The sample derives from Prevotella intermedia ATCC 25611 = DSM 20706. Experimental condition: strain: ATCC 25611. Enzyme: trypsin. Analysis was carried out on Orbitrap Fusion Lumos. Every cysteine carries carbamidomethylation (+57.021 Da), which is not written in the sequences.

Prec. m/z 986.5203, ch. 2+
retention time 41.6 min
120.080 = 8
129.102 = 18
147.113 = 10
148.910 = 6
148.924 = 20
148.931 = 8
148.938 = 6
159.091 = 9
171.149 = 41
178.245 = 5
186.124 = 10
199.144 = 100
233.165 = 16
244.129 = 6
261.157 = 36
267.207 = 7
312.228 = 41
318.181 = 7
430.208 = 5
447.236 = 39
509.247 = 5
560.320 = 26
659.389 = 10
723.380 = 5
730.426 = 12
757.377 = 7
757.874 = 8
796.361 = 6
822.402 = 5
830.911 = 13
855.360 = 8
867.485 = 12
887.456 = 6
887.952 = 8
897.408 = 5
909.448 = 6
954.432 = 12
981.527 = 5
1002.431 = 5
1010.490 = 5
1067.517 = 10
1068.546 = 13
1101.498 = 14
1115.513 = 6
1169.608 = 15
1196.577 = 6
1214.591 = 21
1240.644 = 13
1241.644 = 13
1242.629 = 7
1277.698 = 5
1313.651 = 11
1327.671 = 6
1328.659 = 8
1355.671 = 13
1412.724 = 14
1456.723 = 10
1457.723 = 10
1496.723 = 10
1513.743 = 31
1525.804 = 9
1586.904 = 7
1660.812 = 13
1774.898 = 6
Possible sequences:
1) VVLFGTN[Deamidated]ATSNHAVIWNK, 99%
Modifications: deamidation on N7 | Chemical formula: C90H138N24O26 | Theoretical neutral mass: 1971.0214 Da | Error: +2.3 ppm | Intensity explained: 71% | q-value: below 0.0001
Assigned peaks: 120.080 -> imm. F | 129.102 -> y1-18 | 147.113 -> y1 | 159.091 -> imm. W | 171.149 -> a2 | 199.144 -> b2 | 244.129 -> y2-17 | 261.157 -> y2 | 312.228 -> b3 | 318.181 -> int(LFG) | 430.208 -> y3-17 | 447.236 -> y3 | 560.320 -> y4 | 659.389 -> y5 | 730.426 -> y6 | 757.377 -> y14(2+) | 757.874 -> y14(2+) isotope | 822.402 -> y15-17(2+) | 830.911 -> y15(2+) | 867.485 -> y7 | 887.456 -> y16(2+) | 887.952 -> y16(2+) isotope | 981.527 -> y8 | 1169.608 -> y10 | 1240.644 -> y11 | 1241.644 -> y11 isotope | 1313.651 -> b13 | 1355.671 -> y12 | 1412.724 -> b14 | 1456.723 -> y13 | 1457.723 -> y13 isotope | 1496.723 -> y14-17 | 1513.743 -> y14 | 1525.804 -> b15 | 1660.812 -> y15